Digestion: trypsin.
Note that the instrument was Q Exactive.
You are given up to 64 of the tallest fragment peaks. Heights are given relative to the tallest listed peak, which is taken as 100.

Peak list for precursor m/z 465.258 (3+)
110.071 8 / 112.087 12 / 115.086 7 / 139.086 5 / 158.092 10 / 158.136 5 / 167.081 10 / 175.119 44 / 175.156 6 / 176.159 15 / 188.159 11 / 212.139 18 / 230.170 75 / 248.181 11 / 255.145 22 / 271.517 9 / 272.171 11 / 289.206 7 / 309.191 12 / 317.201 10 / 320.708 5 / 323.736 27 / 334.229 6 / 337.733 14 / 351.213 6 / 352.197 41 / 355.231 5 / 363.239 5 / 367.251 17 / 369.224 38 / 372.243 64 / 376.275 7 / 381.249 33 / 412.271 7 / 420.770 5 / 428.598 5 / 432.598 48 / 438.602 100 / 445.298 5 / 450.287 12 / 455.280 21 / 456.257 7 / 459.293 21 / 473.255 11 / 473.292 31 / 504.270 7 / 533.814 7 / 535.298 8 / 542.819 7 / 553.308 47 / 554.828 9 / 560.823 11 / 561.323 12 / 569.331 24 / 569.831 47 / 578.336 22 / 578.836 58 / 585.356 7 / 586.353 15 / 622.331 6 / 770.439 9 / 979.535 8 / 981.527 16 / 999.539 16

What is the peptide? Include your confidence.
[TMT6plex]-SK[TMT6plex]S[Phospho]PSPPR (99%)

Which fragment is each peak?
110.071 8 [unassigned] / 112.087 12 [imm R-NH3] / 115.086 7 [unassigned] / 139.086 5 [unassigned] / 158.092 10 [y1-NH3+] / 158.136 5 [unassigned] / 167.081 10 [unassigned] / 175.119 44 [y1+] / 175.156 6 [unassigned] / 176.159 15 [unassigned] / 188.159 11 [unassigned] / 212.139 18 [unassigned] / 230.170 75 [intact tag] / 248.181 11 [unassigned] / 255.145 22 [y2-NH3+] / 271.517 9 [unassigned] / 272.171 11 [y2+] / 289.206 7 [a1+] / 309.191 12 [unassigned] / 317.201 10 [b1+] / 320.708 5 [unassigned] / 323.736 27 [unassigned] / 334.229 6 [unassigned] / 337.733 14 [b2++] / 351.213 6 [y3-H2O+] / 352.197 41 [y3-NH3+] / 355.231 5 [unassigned] / 363.239 5 [unassigned] / 367.251 17 [unassigned] / 369.224 38 [y3+] / 372.243 64 [b3-H3PO4++] / 376.275 7 [unassigned] / 381.249 33 [unassigned] / 412.271 7 [unassigned] / 420.770 5 [b4-H3PO4++] / 428.598 5 [unassigned] / 432.598 48 [parent-H3PO4+++] / 438.602 100 [unassigned] / 445.298 5 [unassigned] / 450.287 12 [unassigned] / 455.280 21 [unassigned] / 456.257 7 [y4+] / 459.293 21 [unassigned] / 473.255 11 [unassigned] / 473.292 31 [unassigned] / 504.270 7 [b5-H2O++] / 533.814 7 [unassigned] / 535.298 8 [y5-H2O+] / 542.819 7 [unassigned] / 553.308 47 [y5+] / 554.828 9 [unassigned] / 560.823 11 [unassigned] / 561.323 12 [unassigned] / 569.331 24 [unassigned] / 569.831 47 [unassigned] / 578.336 22 [unassigned] / 578.836 58 [unassigned] / 585.356 7 [unassigned] / 586.353 15 [unassigned] / 622.331 6 [y6-H3PO4+] / 770.439 9 [unassigned] / 979.535 8 [unassigned] / 981.527 16 [unassigned] / 999.539 16 [unassigned]